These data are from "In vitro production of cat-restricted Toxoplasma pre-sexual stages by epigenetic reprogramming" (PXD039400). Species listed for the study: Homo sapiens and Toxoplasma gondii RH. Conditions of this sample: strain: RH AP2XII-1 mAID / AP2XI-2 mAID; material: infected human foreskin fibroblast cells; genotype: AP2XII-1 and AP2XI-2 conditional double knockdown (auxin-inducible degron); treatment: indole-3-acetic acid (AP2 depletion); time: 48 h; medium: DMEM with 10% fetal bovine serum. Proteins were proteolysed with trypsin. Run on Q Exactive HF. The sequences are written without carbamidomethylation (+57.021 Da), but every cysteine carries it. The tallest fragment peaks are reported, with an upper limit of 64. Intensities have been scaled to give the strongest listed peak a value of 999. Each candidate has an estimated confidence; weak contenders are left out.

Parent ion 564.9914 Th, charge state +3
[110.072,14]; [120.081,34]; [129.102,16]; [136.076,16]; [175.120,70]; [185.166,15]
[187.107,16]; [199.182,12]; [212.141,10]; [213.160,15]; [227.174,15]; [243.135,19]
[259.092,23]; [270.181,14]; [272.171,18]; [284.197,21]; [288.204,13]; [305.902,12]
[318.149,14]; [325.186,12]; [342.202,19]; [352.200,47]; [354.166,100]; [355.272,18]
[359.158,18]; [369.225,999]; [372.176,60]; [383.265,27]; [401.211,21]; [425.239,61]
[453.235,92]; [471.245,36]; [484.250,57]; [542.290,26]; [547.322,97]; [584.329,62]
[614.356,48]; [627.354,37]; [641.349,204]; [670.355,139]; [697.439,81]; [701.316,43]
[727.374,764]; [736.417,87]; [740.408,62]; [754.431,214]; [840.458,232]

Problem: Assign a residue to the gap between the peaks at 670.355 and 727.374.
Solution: For a gap of 57.019, the match is glycine (G), with residue mass 57.021.

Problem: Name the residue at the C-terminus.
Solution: Residue: arginine (R).

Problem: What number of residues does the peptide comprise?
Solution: Peptide length = 16 residues.

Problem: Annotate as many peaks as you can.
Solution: y1 175.12; y2 272.17; y3 369.23; y4 484.25; y6 670.36; y7 727.37; y8 840.46; b2 259.09; b3 372.18; b4 471.25; b5 584.33; b7 754.43; y3-17 352.20; b3-18 354.17; b4-18 453.24; b7-18 736.42; internal LV-28 185.17; internal SV 187.11; internal LL-28 199.18; internal LV 213.16; internal LL 227.17; internal EL 243.14; internal LGV 270.18; internal LLG 284.20; internal ELV 342.20; internal GSVD 359.16; internal VLLG 383.27

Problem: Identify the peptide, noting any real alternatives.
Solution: {"EELVLLGVIGSVDPPR": "98%"}

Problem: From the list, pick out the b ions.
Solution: b2, b3, b4, b5 and b7.

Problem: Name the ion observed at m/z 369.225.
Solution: m/z 369.225 is due to y3, that is, the last 3 residues (PPR), charge 1+.